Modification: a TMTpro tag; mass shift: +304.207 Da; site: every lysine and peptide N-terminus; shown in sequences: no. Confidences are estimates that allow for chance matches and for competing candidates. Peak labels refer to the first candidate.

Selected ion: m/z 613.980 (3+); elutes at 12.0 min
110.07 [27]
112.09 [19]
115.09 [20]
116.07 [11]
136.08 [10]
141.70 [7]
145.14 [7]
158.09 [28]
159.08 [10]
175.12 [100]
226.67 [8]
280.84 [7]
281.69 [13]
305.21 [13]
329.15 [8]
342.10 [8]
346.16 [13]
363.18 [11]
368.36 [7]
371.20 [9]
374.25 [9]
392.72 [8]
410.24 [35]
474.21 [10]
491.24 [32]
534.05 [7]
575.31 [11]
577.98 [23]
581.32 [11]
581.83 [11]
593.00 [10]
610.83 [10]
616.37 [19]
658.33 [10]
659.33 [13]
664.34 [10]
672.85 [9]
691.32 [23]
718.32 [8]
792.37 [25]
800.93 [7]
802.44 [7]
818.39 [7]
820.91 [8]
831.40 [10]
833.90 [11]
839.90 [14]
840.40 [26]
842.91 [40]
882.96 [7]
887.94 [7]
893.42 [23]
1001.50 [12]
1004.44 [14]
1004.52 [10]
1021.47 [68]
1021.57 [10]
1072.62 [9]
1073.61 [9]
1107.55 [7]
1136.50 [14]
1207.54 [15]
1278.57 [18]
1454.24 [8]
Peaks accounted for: 175.12 = y1 +R, 363.18 = y3 +GM, 491.24 = y4 +Q, 691.32 = y6 +AE, 792.37 = y7 +T, 893.42 = y8 +T, 1021.47 = y9 +Q, 1136.50 = y10 +D, 1207.54 = y11 +A, 1278.57 = y12 +A, 281.69 = b2 2+ +TR, 410.24 = b5 2+ +AAD, 575.31 = b8 2+ +QTT, 610.83 = b9 2+ +A, 158.09 = y1-NH3, 346.16 = y3-NH3, 474.21 = y4-NH3, 1004.44 = y9-NH3, 616.37 = b3-NH3, 802.44 = b5-NH3, 329.15 = internal-AEQ, 112.09 = Imm-R-NH3, 305.21 = intact tag
Candidate sequences:
#1 TRAADQTTAEQGMR (near certain)
PTMs: only the fixed ones
Formula: C67[13C]7H127N23[15N]2O27S
Monoisotopic mass: 1838.9229 Da
Explained intensity: 53%
Backbone bonds with an ion: 11 of 13
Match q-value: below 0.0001
Source protein: Golgin subfamily A member 1 (GOLGA1, Q92805)
Position in protein: 425-438
Residues the ladder does not order: T1-R2, G12-M13

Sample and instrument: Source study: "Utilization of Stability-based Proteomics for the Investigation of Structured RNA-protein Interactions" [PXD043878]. Source species: Homo sapiens. Experimental condition: strain: LNCaP; material: nuclear lysate. Protease: trypsin. Instrument used: Orbitrap Exploris 480. Fragmentation used: HCD.